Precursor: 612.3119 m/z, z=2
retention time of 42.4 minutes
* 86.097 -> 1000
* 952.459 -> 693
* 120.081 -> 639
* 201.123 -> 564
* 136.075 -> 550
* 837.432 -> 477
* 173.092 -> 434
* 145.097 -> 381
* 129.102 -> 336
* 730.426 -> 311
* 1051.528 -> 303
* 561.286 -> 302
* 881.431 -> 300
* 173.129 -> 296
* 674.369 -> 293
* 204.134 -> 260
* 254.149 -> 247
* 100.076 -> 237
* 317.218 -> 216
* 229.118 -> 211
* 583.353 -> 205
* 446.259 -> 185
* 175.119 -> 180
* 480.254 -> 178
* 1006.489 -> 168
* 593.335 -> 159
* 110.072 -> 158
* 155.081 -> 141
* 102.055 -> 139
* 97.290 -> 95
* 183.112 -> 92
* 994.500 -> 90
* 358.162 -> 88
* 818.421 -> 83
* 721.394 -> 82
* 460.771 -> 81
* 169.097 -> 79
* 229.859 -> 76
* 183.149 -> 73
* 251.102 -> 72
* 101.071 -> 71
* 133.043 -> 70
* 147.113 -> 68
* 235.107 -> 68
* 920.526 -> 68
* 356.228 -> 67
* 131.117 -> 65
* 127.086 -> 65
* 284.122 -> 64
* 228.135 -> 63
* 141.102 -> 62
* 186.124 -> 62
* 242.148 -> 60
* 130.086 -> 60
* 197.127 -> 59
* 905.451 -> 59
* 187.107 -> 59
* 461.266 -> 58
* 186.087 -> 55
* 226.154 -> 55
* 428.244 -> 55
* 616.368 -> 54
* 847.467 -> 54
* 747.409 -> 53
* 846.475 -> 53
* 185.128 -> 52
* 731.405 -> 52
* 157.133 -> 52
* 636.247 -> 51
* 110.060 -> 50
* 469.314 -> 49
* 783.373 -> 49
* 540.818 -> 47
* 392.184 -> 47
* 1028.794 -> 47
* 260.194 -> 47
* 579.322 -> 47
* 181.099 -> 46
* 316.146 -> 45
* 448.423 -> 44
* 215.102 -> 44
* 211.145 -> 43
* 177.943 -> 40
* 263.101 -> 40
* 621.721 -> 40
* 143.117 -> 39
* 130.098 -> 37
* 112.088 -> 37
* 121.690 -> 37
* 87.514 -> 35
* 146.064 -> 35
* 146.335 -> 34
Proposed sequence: ATVDYLDELGK
Est. probability: 0.99
Formula: C54H86N12O20
Calculated mass: 1222.6081 Da
Mass error: +0.9 ppm
Share of listed intensity explained: 56%
Cleavages seen: 9 of 10
Protein: Transmembrane protein (TGGT1_289380, S7UQS3)
Residues: 616-626
Residues the ladder does not order: A1-T2
Explained peaks:
86.097	imm. L/I
102.055	imm. E
129.102	y1-H2O
130.086	y1-NH3
136.075	imm. Y
145.097	a2
147.113	y1
155.081	b2-H2O
173.092	b2
173.129	internal-TV-CO
183.112	internal-TV-H2O
187.107	y2-NH3
201.123	internal-TV
204.134	y2
215.102	internal-VD
229.118	internal-LD
254.149	b3-H2O
317.218	y3
358.162	internal-LDE
446.259	y4
561.286	y5
674.369	y6
837.432	y7
952.459	y8
1051.528	y9
Likely interfering peptide: KGVAINFVTSSDVEQLK (3+, m/z 612.33): b2 186.124, y2 260.194, b4 356.228, b5 469.314, b6 583.353, y5 616.368, b7 730.426, y7 818.421, y8 905.451

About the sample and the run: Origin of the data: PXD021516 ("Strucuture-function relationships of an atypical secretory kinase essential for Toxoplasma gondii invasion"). In terms of species, the sample is from Toxoplasma gondii GT1. The proteins had been digested by trypsin. For these measurements the instrument was Q Exactive Plus.